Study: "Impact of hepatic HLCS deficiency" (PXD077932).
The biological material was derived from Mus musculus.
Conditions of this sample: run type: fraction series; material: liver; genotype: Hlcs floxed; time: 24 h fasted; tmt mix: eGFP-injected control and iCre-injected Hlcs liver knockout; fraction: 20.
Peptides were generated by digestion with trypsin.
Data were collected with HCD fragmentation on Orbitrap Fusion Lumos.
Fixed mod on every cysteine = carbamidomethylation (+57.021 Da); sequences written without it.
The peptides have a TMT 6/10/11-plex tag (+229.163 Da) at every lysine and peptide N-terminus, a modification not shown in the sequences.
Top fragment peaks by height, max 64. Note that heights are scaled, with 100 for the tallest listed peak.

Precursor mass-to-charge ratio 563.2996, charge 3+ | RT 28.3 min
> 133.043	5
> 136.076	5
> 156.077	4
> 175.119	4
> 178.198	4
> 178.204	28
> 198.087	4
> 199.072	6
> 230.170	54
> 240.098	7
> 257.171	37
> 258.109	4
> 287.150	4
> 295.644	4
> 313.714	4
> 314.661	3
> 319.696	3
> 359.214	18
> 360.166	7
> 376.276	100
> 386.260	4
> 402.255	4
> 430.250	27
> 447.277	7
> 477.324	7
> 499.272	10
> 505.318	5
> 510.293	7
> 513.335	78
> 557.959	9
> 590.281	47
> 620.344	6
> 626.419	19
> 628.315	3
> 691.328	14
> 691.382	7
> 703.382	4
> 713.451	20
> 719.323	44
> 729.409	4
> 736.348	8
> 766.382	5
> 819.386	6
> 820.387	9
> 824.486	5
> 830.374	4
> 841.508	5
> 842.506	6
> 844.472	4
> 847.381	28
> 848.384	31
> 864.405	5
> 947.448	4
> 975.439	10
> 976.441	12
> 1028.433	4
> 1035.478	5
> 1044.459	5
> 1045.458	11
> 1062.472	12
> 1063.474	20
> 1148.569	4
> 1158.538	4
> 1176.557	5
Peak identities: 376.28 (y1), 513.34 (y2), 257.17 (y2++), 626.42 (y3), 313.71 (y3++), 713.45 (y4), 841.51 (y5), 359.21 (b1), 430.25 (b2), 590.28 (b3), 719.32 (b4), 847.38 (b5), 975.44 (b6), 1062.47 (b7), 824.49 (y5-NH3), 1044.46 (b7-H2O), 1158.54 (b8-NH3), 402.26 (a2), 691.33 (a4), 819.39 (a5), 947.45 (a6), 240.10 (internal EQ-H2O), 258.11 (internal EQ), 133.04 (C(cam) immonium), 230.17 (tag ion), 976.44 (b6 M+1)
Candidates, best first: {"EACEQQSLHK": "high, 99%"}
Modified residues: only the fixed ones | Precursor mass error: +0.3 ppm | Backbone bonds with an ion: 9 of 9 | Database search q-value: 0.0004 | Observed mass: 1686.877 Da | Stretches of unproven order: none